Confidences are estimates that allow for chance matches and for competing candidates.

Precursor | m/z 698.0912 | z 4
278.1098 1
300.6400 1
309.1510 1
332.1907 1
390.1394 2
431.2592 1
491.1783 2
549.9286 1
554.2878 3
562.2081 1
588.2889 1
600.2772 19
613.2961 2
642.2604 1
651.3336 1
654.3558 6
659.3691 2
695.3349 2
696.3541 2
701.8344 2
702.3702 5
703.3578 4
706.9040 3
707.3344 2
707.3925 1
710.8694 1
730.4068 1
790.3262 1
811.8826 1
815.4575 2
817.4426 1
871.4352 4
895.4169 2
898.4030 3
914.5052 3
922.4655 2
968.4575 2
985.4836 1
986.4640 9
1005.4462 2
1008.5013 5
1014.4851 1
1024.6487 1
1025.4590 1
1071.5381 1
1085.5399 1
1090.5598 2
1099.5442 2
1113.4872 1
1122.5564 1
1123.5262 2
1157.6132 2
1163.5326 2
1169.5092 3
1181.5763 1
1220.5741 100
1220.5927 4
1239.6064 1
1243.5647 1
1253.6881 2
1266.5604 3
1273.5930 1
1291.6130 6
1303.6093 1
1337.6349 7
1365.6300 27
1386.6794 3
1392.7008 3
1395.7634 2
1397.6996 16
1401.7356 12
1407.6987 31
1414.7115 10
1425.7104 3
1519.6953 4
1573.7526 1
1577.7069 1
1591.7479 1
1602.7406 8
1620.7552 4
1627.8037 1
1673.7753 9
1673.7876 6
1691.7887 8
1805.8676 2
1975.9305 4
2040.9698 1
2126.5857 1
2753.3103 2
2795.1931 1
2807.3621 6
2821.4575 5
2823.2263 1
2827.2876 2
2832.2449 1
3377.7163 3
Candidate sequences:
* LHM(+15.99)AQHYQSGPVPGTAINGTLPLSHM(+15.99), probability 90%
Mods: oxidation on M3 and oxidation on M26
Theoretical neutral mass: 2788.3425 Da
Bonds covered: 12 of 25
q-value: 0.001
Measured neutral mass: 2788.336 Da
Identified fragments: 390.1394 y3 +SHM(+15.99), 600.2772 y5 +PL, 300.6400 y5++, 871.4352 y8 +GTL, 985.4836 y9 +N, 1025.4590 b8, 1169.5092 b10 +SG, 1266.5604 b11 +P, 1365.6300 b12 +V, 1519.6953 b14 +PG, 1620.7552 b15 +T, 1691.7887 b16 +A, 1975.9305 b19 +ING, 968.4575 y9-NH3, 1407.6987 y14-NH3, 1602.7406 b15-H2O, 1673.7876 b16-H2O, 1337.6349 a12, 554.2878 int(PGTAIN)

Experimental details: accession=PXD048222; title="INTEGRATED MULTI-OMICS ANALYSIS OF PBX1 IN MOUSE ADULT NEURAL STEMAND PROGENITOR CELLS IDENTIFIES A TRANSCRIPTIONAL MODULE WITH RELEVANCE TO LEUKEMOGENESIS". Species sampled: Mus musculus. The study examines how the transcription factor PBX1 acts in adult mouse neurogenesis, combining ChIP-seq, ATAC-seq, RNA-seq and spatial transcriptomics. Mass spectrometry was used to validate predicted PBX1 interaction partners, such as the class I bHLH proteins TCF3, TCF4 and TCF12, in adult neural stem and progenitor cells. Proteins were proteolysed with trypsin. The peptides were measured on timsTOF Pro 2. Where isotope peaks gave a fragment's charge, it was converted to its singly charged m/z.